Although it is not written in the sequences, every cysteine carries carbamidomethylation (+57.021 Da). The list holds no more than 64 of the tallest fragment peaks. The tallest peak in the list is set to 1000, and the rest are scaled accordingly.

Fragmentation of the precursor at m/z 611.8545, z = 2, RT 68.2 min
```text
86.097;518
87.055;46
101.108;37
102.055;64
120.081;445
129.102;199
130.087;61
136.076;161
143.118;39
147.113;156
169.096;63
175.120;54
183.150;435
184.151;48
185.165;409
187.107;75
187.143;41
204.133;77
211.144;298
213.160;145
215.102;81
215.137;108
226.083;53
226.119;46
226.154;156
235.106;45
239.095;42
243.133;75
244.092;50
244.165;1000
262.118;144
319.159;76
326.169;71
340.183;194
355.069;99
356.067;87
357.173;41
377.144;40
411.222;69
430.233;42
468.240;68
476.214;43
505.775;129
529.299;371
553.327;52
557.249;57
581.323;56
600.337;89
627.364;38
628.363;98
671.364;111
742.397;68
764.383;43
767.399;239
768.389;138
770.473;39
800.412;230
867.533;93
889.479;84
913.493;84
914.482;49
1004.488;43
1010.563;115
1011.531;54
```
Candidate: LVPLEAGIADPK, probability 99%
Mass error: -2.0 ppm
Matched intensity: 44%
Bond coverage: 8 of 11
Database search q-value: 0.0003
Species: Saccharomyces cerevisiae
Stretches of unproven order: L1-V2, G7-I8, A9-D10
Peak assignments:
```text
86.097;518 L/I immonium
87.055;46 ?
101.108;37 K immonium
102.055;64 E immonium
120.081;445 ?
129.102;199 y(1)-H2O
130.087;61 y(1)-NH3
136.076;161 ?
143.118;39 ?
147.113;156 y(1)
169.096;63 ?
175.120;54 ?
183.150;435 ?
184.151;48 ?
185.165;409 a(2)
187.107;75 ?
187.143;41 ?
204.133;77 ?
211.144;298 ?
213.160;145 b(2)
215.102;81 ?
215.137;108 ?
226.083;53 ?
226.119;46 ?
226.154;156 y(2)-H2O
235.106;45 ?
239.095;42 ?
243.133;75 ?
244.092;50 ?
244.165;1000 y(2)
262.118;144 ?
319.159;76 ?
326.169;71 ?
340.183;194 ?
355.069;99 ?
356.067;87 ?
357.173;41 ?
377.144;40 ?
411.222;69 int. PLEA
430.233;42 y(4)
468.240;68 ?
476.214;43 ?
505.775;129 y(10)²⁺
529.299;371 ?
553.327;52 ?
557.249;57 ?
581.323;56 ?
600.337;89 y(6)
627.364;38 ?
628.363;98 ?
671.364;111 y(7)
742.397;68 ?
764.383;43 ?
767.399;239 ?
768.389;138 ?
770.473;39 ?
800.412;230 y(8)
867.533;93 ?
889.479;84 ?
913.493;84 y(9)
914.482;49 ?
1004.488;43 ?
1010.563;115 y(10)
1011.531;54 ?
```

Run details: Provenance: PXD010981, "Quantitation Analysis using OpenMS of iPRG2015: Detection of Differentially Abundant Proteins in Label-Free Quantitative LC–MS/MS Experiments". The sample was obtained from Saccharomyces cerevisiae. Proteins were digested with trypsin. For these measurements the instrument was Q Exactive and fragmentation was done by HCD.